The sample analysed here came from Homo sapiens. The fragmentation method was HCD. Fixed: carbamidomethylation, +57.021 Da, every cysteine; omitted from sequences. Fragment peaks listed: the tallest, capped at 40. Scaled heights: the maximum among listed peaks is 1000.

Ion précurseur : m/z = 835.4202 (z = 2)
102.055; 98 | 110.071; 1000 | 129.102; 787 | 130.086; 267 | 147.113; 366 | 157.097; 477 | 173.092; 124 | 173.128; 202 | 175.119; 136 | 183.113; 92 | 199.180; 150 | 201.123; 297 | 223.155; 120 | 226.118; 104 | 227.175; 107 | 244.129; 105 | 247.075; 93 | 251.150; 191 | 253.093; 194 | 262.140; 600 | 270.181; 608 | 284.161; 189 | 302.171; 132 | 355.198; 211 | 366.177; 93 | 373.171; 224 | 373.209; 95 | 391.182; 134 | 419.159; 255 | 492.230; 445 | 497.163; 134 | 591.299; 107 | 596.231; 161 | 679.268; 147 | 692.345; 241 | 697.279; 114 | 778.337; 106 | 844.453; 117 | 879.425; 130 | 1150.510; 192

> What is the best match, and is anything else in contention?
[Carbamyl]-LILHDDEVTVTEDK (prob. 99%)

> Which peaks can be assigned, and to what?
110.07 -> immonium H, 129.10 -> a1, 270.18 -> b2, 262.14 -> y2, 157.10 -> b1, 492.23 -> y4, 147.11 -> y1, 201.12 -> internal-VT, 130.09 -> y1-NH3, 692.35 -> y6, 373.17 -> y3-H2O, 173.13 -> internal-VT-CO, 253.09 -> internal-HD, 1150.51 -> y10, 251.15 -> internal-LH, 284.16 -> internal-TVT-H2O, 199.18 -> internal-IL-CO, 391.18 -> y3, 497.16 -> internal-HDDE, 302.17 -> internal-TVT, 879.43 -> b7, 223.16 -> internal-LH-CO, 591.30 -> y5, 227.18 -> internal-IL, 244.13 -> y2-H2O, 102.06 -> immonium E, 366.18 -> internal-LHD, 183.11 -> internal-VT-H2O

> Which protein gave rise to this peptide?
Large ribosomal subunit protein P1 (RPLP1, P05386), residues 14 to 27.

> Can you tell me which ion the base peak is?
The annotation at m/z 110.071 is immonium H, which stands for the immonium ion of histidine.